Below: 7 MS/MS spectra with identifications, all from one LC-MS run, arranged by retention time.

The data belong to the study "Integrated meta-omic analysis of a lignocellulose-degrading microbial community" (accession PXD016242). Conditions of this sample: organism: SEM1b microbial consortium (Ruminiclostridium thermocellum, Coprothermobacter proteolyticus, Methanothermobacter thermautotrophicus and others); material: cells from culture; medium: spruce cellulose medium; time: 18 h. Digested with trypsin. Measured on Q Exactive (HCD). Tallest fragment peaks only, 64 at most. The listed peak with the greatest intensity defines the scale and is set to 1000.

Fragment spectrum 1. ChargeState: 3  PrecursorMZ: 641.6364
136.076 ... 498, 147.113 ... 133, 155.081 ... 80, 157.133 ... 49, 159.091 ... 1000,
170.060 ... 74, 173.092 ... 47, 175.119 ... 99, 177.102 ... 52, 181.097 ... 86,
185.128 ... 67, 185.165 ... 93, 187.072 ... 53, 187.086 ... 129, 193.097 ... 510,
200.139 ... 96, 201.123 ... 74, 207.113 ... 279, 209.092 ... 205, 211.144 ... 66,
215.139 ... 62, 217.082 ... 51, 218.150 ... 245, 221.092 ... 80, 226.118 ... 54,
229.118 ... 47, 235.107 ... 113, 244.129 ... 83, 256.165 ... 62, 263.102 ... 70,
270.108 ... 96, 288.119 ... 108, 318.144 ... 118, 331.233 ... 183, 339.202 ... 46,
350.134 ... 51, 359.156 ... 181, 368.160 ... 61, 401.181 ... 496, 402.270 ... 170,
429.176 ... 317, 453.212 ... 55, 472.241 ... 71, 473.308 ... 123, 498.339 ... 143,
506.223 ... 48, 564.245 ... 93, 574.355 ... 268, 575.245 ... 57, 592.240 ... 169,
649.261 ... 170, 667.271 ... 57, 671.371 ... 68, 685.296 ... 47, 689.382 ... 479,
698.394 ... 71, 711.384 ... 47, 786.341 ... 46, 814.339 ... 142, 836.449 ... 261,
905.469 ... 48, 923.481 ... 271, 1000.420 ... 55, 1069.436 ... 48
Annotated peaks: 147.11 (y(1)+) | 218.15 (y(2)+) | 331.23 (y(3)+) | 402.27 (y(4)+) | 473.31 (y(5)+) | 574.36 (y(6)+) | 689.38 (y(7)+) | 836.45 (y(8)+) | 923.48 (y(9)+) | 667.27 (b(6)+) | 814.34 (b(7)+) | 1000.42 (b(8)+) | 200.14 (y(2)-H2O+) | 201.12 (y(2)-NH3+) | 671.37 (y(7)-H2O+) | 905.47 (y(9)-H2O+) | 209.09 (b(2)-H2O+) | 429.18 (b(4)-H2O+) | 592.24 (b(5)-H2O+) | 649.26 (b(6)-H2O+) | 1069.44 (b(9)-H2O+) | 786.34 (a(7)+) | 155.08 (int(PG)) | 157.13 (int(AL-CO)) | 173.09 (int(TA)) | 185.13 (int(AL)) | 193.10 (int(GY-CO)) | 207.11 (int(SF-CO)) | 217.08 (int(DT)) | 221.09 (int(GY)) | 226.12 (int(TAA-H2O)) | 235.11 (int(SF)) | 244.13 (int(TAA)) | 256.17 (int(AAL)) | 263.10 (int(FD)) | 270.11 (int(DTA-H2O)) | 288.12 (int(DTA)) | 318.14 (int(PGY)) | 350.13 (int(SFD)) | 359.16 (int(DTAA)) | 368.16 (int(YGF)) | 685.30 (int(PGYYGF)) | 136.08 (immonium Y) | 159.09 (immonium W)
Rank 1: EPGYYGFWSFDTAALAK
Assignment confidence: almost certain, 99%
Modifications: none; Elemental formula: C93H123N19O26; Precursor error: -0.7 ppm; Intensity explained: 80%; Stretches of unproven order: E1-G6

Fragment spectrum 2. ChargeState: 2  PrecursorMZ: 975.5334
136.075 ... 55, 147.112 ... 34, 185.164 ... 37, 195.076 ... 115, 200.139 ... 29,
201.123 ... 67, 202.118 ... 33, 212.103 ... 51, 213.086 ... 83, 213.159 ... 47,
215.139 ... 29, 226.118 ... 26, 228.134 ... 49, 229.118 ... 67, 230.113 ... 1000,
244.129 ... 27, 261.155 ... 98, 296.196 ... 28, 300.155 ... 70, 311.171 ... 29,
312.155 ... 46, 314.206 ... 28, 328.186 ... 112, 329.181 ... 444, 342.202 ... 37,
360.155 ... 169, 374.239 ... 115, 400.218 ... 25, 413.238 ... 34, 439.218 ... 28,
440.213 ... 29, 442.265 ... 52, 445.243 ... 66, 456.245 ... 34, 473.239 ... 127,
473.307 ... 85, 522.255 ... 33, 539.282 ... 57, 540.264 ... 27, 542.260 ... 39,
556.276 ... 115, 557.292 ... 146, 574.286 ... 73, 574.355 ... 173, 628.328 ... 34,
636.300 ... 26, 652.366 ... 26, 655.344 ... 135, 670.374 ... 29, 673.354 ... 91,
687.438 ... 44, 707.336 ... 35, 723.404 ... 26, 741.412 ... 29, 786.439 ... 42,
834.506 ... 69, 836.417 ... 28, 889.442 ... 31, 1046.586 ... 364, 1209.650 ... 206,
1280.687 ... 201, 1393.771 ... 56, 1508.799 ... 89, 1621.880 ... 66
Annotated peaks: 147.11 (y(1)+) | 261.16 (y(2)+) | 374.24 (y(3)+) | 473.31 (y(4)+) | 574.36 (y(5)+) | 687.44 (y(6)+) | 834.51 (y(7)+) | 1046.59 (y(9)+) | 1209.65 (y(10)+) | 1280.69 (y(11)+) | 1393.77 (y(12)+) | 1508.80 (y(13)+) | 1621.88 (y(14)+) | 230.11 (b(2)+) | 329.18 (b(3)+) | 442.27 (b(4)+) | 557.29 (b(5)+) | 670.37 (b(6)+) | 741.41 (b(7)+) | 244.13 (y(2)-NH3+) | 212.10 (b(2)-H2O+) | 213.09 (b(2)-NH3+) | 311.17 (b(3)-H2O+) | 312.16 (b(3)-NH3+) | 539.28 (b(5)-H2O+) | 540.26 (b(5)-NH3+) | 652.37 (b(6)-H2O+) | 723.40 (b(7)-H2O+) | 202.12 (a(2)+) | 185.16 (int(VL-CO)) | 200.14 (int(QV-CO)) | 201.12 (int(TV)) | 213.16 (int(VL)) | 215.14 (int(IT)) | 228.13 (int(QV)) | 229.12 (int(LD)) | 296.20 (int(ITV-H2O)) | 300.16 (int(DIA)) | 314.21 (int(ITV)) | 328.19 (int(VLD)) | 342.20 (int(LDI)) | 360.16 (int(PDF)) | 413.24 (int(LDIA)) | 445.24 (int(IAYP)) | 456.25 (int(QVLD)) | 473.24 (int(PDFI)) | 574.29 (int(PDFIT)) | 673.35 (int(PDFITV)) | 136.08 (immonium Y)
Rank 1: TQVLDIAYPDFITVLNK
Assignment confidence: almost certain, 99%
Modifications: none; Elemental formula: C91H144N20O27; Precursor error: +0.6 ppm; Intensity explained: 87%; Protein: 3-phosphoshikimate 1-carboxyvinyltransferase (aroA, A3DGD9); Organism: Acetivibrio thermocellus; Stretches of unproven order: T1-Q2, P9-D10

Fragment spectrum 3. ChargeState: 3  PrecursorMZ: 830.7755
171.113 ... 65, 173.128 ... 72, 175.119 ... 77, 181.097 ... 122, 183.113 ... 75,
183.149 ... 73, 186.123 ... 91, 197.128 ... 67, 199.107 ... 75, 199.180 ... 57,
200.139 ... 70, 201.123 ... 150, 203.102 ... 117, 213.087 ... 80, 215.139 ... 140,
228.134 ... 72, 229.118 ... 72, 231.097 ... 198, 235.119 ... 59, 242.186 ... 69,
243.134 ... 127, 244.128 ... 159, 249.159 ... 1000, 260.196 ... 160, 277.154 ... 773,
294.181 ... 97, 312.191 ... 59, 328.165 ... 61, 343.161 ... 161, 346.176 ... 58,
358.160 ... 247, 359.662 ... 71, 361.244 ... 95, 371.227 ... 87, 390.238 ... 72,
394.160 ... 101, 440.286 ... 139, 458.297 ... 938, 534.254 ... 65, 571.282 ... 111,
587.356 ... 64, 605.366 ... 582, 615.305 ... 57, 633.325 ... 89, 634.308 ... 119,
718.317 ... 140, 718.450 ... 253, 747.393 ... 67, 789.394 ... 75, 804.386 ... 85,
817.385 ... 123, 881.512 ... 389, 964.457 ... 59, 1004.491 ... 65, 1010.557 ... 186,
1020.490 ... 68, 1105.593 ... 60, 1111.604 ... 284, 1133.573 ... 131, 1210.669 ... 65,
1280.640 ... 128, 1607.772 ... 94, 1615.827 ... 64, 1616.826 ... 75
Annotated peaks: 260.20 (y(2)+) | 361.24 (y(3)+) | 458.30 (y(4)+) | 605.37 (y(5)+) | 718.45 (y(6)+) | 881.51 (y(7)+) | 1010.56 (y(8)+) | 1111.60 (y(9)+) | 1210.67 (y(10)+) | 1615.83 (y(13)+) | 277.15 (b(2)+) | 390.24 (b(3)+) | 634.31 (b(5)+) | 747.39 (b(6)+) | 1133.57 (b(9)+) | 1280.64 (b(10)+) | 242.19 (y(2)-H2O+) | 440.29 (y(4)-H2O+) | 587.36 (y(5)-H2O+) | 294.18 (y(5)-H2O++) | 249.16 (a(2)+) | 171.11 (int(PT-CO)) | 173.13 (int(VT-CO)) | 181.10 (int(PT-H2O)) | 183.11 (int(VT-H2O)) | 197.13 (int(TL-H2O)) | 199.11 (int(PT)) | 201.12 (int(VT)) | 203.10 (int(TE-CO)) | 213.09 (int(TE-H2O)) | 215.14 (int(TL)) | 229.12 (int(DL)) | 231.10 (int(TE)) | 243.13 (int(IE)) | 312.19 (int(PTL)) | 328.17 (int(FPT-H2O)) | 346.18 (int(FPT)) | 358.16 (int(IED)) | 371.23 (int(LKE)) | 394.16 (int(TEY)) | 534.25 (int(KEEF)) | 1616.83 (y(13)+ M+1)
Rank 1: IYIEDLKEEFVTEYIFPTLK
Assignment confidence: almost certain, 99%
Modifications: none; Elemental formula: C120H180N22O35; Precursor error: +2.6 ppm; Intensity explained: 80%; Protein: Argininosuccinate synthase (argG, L7VSB5); Organism: Thermoclostridium stercorarium; Stretches of unproven order: I1-Y2, E4-D5, L19-K20
Another precursor seems to contribute: DRDIAM(+15.99)VFQNYALYPHMTVFDNMAFGLK/4 at m/z 831.65, with 571.28 (b(5)+) | 718.32 (b(6)+) | 817.39 (b(7)+) | 964.46 (b(8)+) | 1607.77 (y(14)+)

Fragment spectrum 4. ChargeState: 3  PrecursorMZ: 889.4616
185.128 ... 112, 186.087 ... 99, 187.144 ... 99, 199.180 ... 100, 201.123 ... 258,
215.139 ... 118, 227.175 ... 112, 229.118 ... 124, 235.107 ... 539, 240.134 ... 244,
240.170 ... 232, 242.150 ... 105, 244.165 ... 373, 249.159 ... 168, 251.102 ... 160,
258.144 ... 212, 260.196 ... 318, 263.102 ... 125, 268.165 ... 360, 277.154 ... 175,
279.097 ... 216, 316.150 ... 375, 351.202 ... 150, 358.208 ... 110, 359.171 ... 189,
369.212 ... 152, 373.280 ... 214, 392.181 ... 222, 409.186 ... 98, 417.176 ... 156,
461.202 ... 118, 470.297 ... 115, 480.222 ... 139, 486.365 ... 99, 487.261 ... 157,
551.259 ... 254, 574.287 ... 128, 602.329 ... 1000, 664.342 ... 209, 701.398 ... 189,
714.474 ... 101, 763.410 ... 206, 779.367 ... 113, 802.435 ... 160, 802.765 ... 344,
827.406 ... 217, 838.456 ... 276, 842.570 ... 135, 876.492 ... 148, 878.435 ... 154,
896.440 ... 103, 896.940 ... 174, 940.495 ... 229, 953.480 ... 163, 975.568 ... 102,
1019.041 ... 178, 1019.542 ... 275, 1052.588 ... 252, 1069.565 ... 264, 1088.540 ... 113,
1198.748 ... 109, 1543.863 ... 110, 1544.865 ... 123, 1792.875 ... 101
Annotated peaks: 244.17 (y(2)+) | 358.21 (y(3)+) | 602.33 (y(5)+) | 701.40 (y(6)+) | 351.20 (y(6)++) | 838.46 (y(7)+) | 1052.59 (y(9)+) | 896.44 (y(15)++) | 258.14 (b(3)+) | 240.13 (b(3)-H2O+) | 316.15 (int(SLD)) | 359.17 (int(PFN)) | 392.18 (int(LDY)) | 896.94 (y(15)++ M+1)
Rank 1: AVSLDYLLSTC(+57.02)DYITIHVPFNPK
Assignment confidence: highly likely, 90%
Modifications: carbamidomethylation on C11; Elemental formula: C123H188N28O36S; Precursor error: +6.3 ppm; Intensity explained: 31%; Protein: D-3-phosphoglycerate dehydrogenase (Cthe_3035, A3DJV2); Organism: Acetivibrio thermocellus; Stretches of unproven order: A1-S3, L4-L8, S9-I14, T15-I16, P19-F20, P22-K23

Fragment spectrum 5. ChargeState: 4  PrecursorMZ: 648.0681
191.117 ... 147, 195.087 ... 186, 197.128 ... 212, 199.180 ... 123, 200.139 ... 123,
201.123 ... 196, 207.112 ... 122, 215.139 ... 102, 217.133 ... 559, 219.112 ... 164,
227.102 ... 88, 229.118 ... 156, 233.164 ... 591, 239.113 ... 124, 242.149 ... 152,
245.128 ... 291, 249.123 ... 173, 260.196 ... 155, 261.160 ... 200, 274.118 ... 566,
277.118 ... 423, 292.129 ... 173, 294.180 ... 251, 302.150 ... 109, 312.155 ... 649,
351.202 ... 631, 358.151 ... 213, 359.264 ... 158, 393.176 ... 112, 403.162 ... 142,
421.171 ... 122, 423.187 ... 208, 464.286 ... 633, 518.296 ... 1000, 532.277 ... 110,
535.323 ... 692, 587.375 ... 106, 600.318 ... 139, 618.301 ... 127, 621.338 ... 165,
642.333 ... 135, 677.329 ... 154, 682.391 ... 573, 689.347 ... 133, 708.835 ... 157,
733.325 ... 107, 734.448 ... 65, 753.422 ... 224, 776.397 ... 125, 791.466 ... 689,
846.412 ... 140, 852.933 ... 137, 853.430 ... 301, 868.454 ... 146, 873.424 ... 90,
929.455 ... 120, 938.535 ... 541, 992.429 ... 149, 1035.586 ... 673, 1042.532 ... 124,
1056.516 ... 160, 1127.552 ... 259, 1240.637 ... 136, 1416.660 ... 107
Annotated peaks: 294.18 (y(2)+) | 351.20 (y(3)+) | 464.29 (y(4)+) | 535.32 (y(5)+) | 682.39 (y(6)+) | 753.42 (y(7)+) | 868.45 (y(8)+) | 1056.52 (y(10)+) | 1127.55 (y(11)+) | 1240.64 (y(12)+) | 689.35 (y(13)++) | 292.13 (b(3)+) | 421.17 (b(4)+) | 518.30 (y(5)-NH3+) | 274.12 (b(3)-H2O+) | 403.16 (b(4)-H2O+) | 393.18 (a(4)+) | 242.15 (int(IAG)) | 312.16 (int(PVD)) | 358.15 (int(YGH))
Rank 1: GSFEPVDLFYGHIAGMDAFALGFK
Assignment confidence: almost certain, 99%
Modifications: none; Elemental formula: C123H173N27O33S; Precursor error: +0.9 ppm; Intensity explained: 43%; Protein: Xylose isomerase (xylA2, L7VN56); Organism: Thermoclostridium stercorarium; Stretches of unproven order: G1-F3, P5-G11, G15-M16, F23-K24

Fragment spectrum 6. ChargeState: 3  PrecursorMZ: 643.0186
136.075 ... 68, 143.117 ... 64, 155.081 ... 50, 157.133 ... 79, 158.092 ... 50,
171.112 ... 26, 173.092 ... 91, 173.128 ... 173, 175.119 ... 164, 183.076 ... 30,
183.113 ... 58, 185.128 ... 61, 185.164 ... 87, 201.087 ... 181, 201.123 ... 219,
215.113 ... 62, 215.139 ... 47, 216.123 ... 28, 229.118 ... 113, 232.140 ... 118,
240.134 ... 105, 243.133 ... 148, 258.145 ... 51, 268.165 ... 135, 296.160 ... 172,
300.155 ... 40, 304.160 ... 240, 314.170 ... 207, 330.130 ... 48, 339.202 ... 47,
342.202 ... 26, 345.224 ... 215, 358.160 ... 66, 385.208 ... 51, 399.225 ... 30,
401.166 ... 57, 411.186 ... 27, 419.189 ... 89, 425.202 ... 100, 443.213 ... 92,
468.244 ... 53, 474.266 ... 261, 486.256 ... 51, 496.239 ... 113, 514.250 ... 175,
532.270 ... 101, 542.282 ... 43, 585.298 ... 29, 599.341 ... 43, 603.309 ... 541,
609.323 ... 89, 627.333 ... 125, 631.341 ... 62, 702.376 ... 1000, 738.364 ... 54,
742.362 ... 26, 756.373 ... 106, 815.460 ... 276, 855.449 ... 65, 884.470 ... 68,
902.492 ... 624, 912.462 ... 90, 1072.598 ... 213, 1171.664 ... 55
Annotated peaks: 175.12 (y(1)+) | 232.14 (y(2)+) | 345.22 (y(3)+) | 474.27 (y(4)+) | 603.31 (y(5)+) | 702.38 (y(6)+) | 815.46 (y(7)+) | 902.49 (y(8)+) | 1072.60 (y(10)+) | 1171.66 (y(11)+) | 201.09 (b(2)+) | 314.17 (b(3)+) | 443.21 (b(4)+) | 514.25 (b(5)+) | 627.33 (b(6)+) | 756.37 (b(7)+) | 855.45 (b(8)+) | 912.46 (b(9)+) | 158.09 (y(1)-NH3+) | 215.11 (y(2)-NH3+) | 585.30 (y(5)-H2O+) | 399.23 (y(7)-H2O++) | 183.08 (b(2)-H2O+) | 296.16 (b(3)-H2O+) | 425.20 (b(4)-H2O+) | 496.24 (b(5)-H2O+) | 609.32 (b(6)-H2O+) | 738.36 (b(7)-H2O+) | 173.09 (a(2)+) | 486.26 (a(5)+) | 599.34 (a(6)+) | 884.47 (a(9)+) | 143.12 (int(GI-CO)) | 157.13 (int(AI-CO)) | 171.11 (int(GI)) | 173.13 (int(IS-CO)) | 183.11 (int(IS-H2O)) | 185.13 (int(AI)) | 201.12 (int(IS)) | 215.14 (int(IE-CO)) | 229.12 (int(EV)) | 240.13 (int(GIS-H2O)) | 243.13 (int(IE)) | 258.15 (int(GIS)) | 300.16 (int(ELG)) | 342.20 (int(IEV)) | 358.16 (int(VEE)) | 385.21 (int(AIEA))
Rank 1: EAIEAIEVGISIVEELGR
Assignment confidence: almost certain, 99%
Modifications: none; Elemental formula: C84H143N21O30; Precursor error: +1.6 ppm; Intensity explained: 85%; Protein: Nicotinate-nucleotide--dimethylbenzimidazole phosphoribosyltransferase (cobT, A3DF00); Organism: Acetivibrio thermocellus; Stretches of unproven order: E1-A2

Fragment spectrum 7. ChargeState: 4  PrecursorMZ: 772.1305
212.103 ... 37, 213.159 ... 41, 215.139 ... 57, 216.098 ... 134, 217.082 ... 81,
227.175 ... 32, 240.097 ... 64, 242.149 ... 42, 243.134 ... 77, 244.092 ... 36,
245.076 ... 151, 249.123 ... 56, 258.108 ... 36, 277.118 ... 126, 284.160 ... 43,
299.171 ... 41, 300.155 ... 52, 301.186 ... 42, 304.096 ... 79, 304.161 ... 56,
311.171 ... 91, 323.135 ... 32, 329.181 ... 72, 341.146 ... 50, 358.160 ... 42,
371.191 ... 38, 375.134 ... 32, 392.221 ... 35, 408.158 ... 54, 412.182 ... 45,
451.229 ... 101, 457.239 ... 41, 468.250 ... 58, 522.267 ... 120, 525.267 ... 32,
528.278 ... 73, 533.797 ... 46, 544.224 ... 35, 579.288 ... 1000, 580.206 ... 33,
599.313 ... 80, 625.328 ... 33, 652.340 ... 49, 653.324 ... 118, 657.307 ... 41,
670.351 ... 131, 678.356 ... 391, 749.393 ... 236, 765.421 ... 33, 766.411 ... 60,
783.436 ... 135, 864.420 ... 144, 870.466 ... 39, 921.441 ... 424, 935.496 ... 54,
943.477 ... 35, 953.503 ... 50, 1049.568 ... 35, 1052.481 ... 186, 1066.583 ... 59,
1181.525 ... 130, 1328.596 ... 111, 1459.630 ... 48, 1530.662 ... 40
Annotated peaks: 304.16 (y(2)+) | 451.23 (y(3)+) | 522.27 (y(4)+) | 579.29 (y(5)+) | 678.36 (y(6)+) | 749.39 (y(7)+) | 864.42 (y(8)+) | 921.44 (y(9)+) | 1052.48 (y(10)+) | 1181.53 (y(11)+) | 1328.60 (y(12)+) | 1459.63 (y(13)+) | 1530.66 (y(14)+) | 216.10 (b(2)+) | 329.18 (b(3)+) | 457.24 (b(4)+) | 528.28 (b(5)+) | 599.31 (b(6)+) | 670.35 (b(7)+) | 783.44 (b(8)+) | 870.47 (b(9)+) | 311.17 (b(3)-H2O+) | 652.34 (b(7)-H2O+) | 653.32 (b(7)-NH3+) | 765.42 (b(8)-H2O+) | 766.41 (b(8)-NH3+) | 953.50 (b(10)-H2O+) | 1066.58 (b(11)-H2O+) | 301.19 (a(3)+) | 215.14 (int(TL)) | 227.18 (int(IL)) | 240.10 (int(EQ-H2O)) | 242.15 (int(LQ)) | 243.13 (int(LE)) | 244.09 (int(GDA)) | 249.12 (int(FE-CO)) | 258.11 (int(EQ)) | 277.12 (int(FE)) | 299.17 (int(AVGA)) | 304.10 (int(MGD)) | 371.19 (int(LEQ)) | 375.13 (int(MGDA)) | 408.16 (int(MFE))
Rank 1: NTLQAAALSTILEQTAMFEMGDAVGAFER
Assignment confidence: almost certain, 99%
Modifications: none; Elemental formula: C133H213N35O45S2; Precursor error: +1.1 ppm; Intensity explained: 83%; Protein: Methyl-coenzyme M reductase I subunit beta (mcrB, O27236); Organism: Methanothermobacter thermautotrophicus; Stretches of unproven order: N1-T2, T10-T15, E28-R29